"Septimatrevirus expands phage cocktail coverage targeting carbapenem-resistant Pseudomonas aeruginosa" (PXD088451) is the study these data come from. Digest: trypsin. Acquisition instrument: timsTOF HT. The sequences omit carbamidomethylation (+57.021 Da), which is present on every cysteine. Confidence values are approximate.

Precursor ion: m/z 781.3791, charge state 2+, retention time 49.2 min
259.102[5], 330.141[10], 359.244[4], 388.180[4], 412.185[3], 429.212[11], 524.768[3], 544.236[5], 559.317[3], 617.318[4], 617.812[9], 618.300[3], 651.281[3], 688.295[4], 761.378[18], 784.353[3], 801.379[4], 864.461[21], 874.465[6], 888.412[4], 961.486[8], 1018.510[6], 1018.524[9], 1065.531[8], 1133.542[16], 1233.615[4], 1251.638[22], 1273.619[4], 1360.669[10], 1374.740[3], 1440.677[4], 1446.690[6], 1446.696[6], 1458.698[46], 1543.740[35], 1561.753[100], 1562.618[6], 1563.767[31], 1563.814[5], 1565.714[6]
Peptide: NSGAVDGSLSDEAALR
Probability: 99%
Lower-ranked matches: none in contention
Modifications: none
Formula: C62H104N20O27
Bond coverage: 11 of 15
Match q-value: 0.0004
Termini: one end was not made by the enzyme
Stretches of unproven order: N1-S2, E12-A13, A14-R16
Explained peaks: 359.24 [y3], 559.32 [y5], 761.38 [y7], 874.47 [y8], 961.49 [y9], 1018.51 [y10], 1133.54 [y11], 1360.67 [y14], 259.10 [b3], 330.14 [b4], 429.21 [b5], 544.24 [b6], 688.30 [b8], 801.38 [b9], 888.41 [b10], 412.19 [b5-17], 784.35 [b9-17], 1561.75 [precursor]